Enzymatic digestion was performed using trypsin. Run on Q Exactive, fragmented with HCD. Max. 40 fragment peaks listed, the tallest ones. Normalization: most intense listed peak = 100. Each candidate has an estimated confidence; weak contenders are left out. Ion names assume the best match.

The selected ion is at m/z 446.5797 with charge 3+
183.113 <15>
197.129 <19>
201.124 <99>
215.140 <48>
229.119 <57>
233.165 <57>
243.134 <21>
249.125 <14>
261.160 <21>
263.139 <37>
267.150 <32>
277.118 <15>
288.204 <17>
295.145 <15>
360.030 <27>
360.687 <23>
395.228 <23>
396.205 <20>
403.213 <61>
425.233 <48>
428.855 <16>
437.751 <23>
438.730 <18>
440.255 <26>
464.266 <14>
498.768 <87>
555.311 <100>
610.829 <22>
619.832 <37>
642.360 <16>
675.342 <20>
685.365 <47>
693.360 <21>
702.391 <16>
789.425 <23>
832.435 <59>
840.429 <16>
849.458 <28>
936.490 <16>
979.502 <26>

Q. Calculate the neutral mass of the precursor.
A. 1336.717 Da [(m/z − 1.00728) × 3].

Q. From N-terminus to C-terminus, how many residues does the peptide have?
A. Number of residues: 10.

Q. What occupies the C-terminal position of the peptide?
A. Arginine [R].

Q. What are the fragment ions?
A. a2 201.124, int(EL-CO) 215.140, b2 229.119, int(LF-CO) 233.165, int(EL) 243.134, int(FE-CO) 249.125, int(LF) 261.160, int(FF-CO) 267.150, int(FE) 277.118, int(FF) 295.145, y6^2 425.233, y7^2 498.768, y8^2 555.311, y9-H2O^2 610.829, y9^2 619.832, y5-NH3 685.365, y5 702.391, y6-NH3 832.435, y6 849.458, y7-NH3 979.502

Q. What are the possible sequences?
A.
1. VELFFEEIRR, probability 0.99

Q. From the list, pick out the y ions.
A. y5, y6, y7, y8 and y9.

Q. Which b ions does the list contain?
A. b2.

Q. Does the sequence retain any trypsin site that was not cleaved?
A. It contains 1, located after R9.

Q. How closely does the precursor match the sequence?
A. m/z calculated: 446.5786. Resulting error: +2.5 ppm.